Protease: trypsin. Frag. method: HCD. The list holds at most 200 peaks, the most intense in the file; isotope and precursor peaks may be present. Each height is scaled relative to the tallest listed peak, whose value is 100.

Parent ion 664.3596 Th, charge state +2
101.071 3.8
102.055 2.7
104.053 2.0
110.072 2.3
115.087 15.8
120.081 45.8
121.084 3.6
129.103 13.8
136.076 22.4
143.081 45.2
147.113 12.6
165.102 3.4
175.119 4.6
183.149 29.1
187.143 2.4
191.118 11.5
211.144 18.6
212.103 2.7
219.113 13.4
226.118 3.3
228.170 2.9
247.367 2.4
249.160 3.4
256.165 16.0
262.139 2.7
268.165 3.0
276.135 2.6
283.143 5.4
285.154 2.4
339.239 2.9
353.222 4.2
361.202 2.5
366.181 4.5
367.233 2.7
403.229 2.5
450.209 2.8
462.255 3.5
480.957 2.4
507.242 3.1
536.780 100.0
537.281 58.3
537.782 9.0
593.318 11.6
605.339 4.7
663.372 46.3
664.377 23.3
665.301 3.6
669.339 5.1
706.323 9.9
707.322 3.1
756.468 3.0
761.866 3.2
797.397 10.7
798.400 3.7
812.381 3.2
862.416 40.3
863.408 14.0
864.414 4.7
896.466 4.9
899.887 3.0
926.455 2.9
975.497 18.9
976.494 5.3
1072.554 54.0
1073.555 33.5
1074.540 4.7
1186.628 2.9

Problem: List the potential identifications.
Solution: [Carbamyl]-VLPLGVEDTVDK
Confidence: confident, 99%
Competing matches: none found

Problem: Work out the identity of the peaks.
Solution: 536.780 y10++; 537.281 y10++ 13C; 1072.554 y10+; 143.081 b1+; 862.416 y8+; 1073.555 y10+ 13C; 183.149 internal-LP-CO; 975.497 y9+; 211.144 internal-LP; 256.165 b2+; 115.087 a1+; 129.103 y1-H2O+; 147.113 y1+; 593.318 y11++; 706.323 y6+; 537.782 y10++ 13C2; 976.494 y9+ 13C; 353.222 b3+; 462.255 y4+; 707.322 y6+ 13C; 268.165 internal-PLG; 228.170 a2+; 102.055 immonium E; 367.233 internal-PLGV; 262.139 y2+

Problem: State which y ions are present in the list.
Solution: y1, y2, y4, y6, y8, y9, y10 and y11.